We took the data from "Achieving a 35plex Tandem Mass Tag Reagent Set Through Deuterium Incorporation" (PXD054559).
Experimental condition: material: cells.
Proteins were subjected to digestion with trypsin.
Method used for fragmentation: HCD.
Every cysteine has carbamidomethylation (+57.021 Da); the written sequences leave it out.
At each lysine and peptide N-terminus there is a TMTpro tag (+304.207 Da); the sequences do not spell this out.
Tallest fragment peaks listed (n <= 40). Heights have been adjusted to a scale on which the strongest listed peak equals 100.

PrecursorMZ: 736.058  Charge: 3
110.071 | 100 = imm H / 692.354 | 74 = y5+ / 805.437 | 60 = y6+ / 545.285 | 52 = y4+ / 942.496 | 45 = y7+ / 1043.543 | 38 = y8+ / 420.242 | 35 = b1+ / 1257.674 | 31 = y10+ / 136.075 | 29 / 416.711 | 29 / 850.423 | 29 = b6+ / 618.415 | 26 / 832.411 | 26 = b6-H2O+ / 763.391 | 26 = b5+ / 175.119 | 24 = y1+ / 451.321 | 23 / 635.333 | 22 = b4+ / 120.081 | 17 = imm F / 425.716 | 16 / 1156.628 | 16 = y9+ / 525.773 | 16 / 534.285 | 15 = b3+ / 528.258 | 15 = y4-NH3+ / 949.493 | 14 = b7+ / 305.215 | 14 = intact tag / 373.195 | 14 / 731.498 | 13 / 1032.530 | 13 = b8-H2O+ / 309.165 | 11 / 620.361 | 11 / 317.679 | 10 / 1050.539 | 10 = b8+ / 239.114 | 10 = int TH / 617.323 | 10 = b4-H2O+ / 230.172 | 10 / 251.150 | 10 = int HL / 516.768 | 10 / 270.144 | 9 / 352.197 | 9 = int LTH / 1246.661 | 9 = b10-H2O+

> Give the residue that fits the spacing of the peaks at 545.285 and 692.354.
The residue mass of phenylalanine (F) is 147.068, which matches the gap of 147.069.

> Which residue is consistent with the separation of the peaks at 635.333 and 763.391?
The spacing comes out at 128.058. That corresponds to glutamine (Q), residue mass 128.059.

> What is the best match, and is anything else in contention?
#1 N(+0.98)GGTQSVTLTHLFPLCR, probability 99%

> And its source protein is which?
Helicase MOV-10 (MOV10, Q9HCE1), residues 157 to 173.

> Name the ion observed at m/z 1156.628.
The ion at m/z 1156.628 is y9+, corresponding to the last 9 residues (LTHLFPLCR), charge 1+.

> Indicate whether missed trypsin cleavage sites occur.
None.